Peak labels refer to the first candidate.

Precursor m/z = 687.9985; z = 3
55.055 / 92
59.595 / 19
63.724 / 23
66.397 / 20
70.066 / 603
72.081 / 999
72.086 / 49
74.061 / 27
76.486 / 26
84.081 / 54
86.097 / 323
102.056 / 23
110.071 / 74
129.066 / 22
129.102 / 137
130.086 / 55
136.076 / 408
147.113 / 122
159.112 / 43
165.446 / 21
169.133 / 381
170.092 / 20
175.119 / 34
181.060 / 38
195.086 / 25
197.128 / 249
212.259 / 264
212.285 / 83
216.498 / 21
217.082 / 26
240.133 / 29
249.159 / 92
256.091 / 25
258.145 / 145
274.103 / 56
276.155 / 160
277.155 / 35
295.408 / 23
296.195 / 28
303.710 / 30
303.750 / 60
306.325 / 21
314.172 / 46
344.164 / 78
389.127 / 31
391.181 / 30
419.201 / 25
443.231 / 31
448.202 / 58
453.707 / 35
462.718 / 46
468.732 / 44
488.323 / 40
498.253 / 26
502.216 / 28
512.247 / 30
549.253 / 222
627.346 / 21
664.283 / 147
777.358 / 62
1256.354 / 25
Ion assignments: y1 +K at 147.113; y1++ at 74.061; y2 +E at 276.155; y3 +D at 391.181; y4 +G at 448.202; y5 +T at 549.253; y6 +D at 664.283; y7 +I at 777.358; b2 +VP at 197.128; b3 +V at 296.195; b4 +M[Oxidation] at 443.231; b9++ at 468.732; b10++ +S at 512.247; y1-H2O at 129.102; y1-NH3 at 130.086; y2-H2O at 258.145; a2 at 169.133; int. GH at 195.086; int. ES at 217.082; int. YI-CO at 249.159; int. GES-H2O at 256.091; int. GES at 274.103; int. YI at 277.155; int. PVM[Oxidation] at 344.164; int. DTGD at 389.127; immonium P at 70.066; immonium V at 72.081; immonium K-NH3 at 84.081; immonium L/I at 86.097; immonium E at 102.056; immonium H at 110.071; immonium Y at 136.076
ID: VPVM[Oxidation]IGHGESVYIDTGDEK - 0.99
Molecular formula: C89H140N22O32S
Theoretical neutral mass: 2060.9725 Da
Precursor mass error: +0.6 ppm
Matched intensity: 80%
Bonds covered: 12 of 18
From protein: Aspartate-semialdehyde dehydrogenase (asd, A0A3F3GXW5)
Position in protein: 252-270
Species: Fructobacillus tropaeoli

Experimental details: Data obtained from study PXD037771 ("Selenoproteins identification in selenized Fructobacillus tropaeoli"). Organism: Fructobacillus tropaeoli. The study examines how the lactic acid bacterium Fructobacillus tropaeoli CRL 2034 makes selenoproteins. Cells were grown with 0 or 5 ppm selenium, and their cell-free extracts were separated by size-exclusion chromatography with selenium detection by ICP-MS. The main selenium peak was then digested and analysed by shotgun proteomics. Sample details: strain: CRL 2034; material: cell-free extract; medium: MRSf; time: 24 h growth; extract: size-exclusion chromatography selenium peak fraction, trypsin digest. The peptides come from proteins digested with trypsin. Instrument: Q Exactive HF (fragmentation by HCD).